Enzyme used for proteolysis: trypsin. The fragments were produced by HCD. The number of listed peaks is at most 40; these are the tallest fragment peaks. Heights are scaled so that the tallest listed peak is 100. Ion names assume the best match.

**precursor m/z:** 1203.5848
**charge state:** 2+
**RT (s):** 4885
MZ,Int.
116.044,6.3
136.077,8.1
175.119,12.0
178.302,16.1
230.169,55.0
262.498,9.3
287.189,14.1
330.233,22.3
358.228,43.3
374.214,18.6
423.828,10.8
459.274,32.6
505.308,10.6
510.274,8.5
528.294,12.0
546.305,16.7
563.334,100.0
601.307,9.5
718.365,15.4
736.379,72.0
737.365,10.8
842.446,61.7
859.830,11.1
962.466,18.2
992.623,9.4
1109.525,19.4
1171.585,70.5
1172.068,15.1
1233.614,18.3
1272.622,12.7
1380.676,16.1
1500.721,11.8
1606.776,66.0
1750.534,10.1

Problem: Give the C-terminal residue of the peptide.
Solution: R = arginine.

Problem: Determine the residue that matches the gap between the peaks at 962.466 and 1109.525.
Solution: A residue mass of 147.068, that of phenylalanine (F), matches the observed gap of 147.059.

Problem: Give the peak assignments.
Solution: 175.119 y1, 287.189 b1, 358.228 b2, 459.274 b3, 546.305 b4, 736.379 b5, 962.466 b7, 1109.525 b8, 1272.622 b9, 1500.721 b11, 842.446 y8-CH4SO, 1233.614 y11-CH4SO, 1380.676 y12-CH4SO, 1606.776 y14-CH4SO, 528.294 b4-H2O, 718.365 b5-H2O, 330.233 a2, 1171.585 prec-CH4SO++, 136.077 immonium Y, 230.169 intact tag

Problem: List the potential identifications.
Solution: [+229.1629]-GATSW[+3.9949]PEFYIDQLNSM[+15.9949]AAR (prob. 0.90)

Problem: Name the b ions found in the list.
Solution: b1, b2, b3, b4, b5, b7, b8, b9 and b11.

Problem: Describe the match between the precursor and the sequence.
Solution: theoretical_mz=1203.5835; error=+1.1 ppm.

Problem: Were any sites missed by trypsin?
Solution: There are none.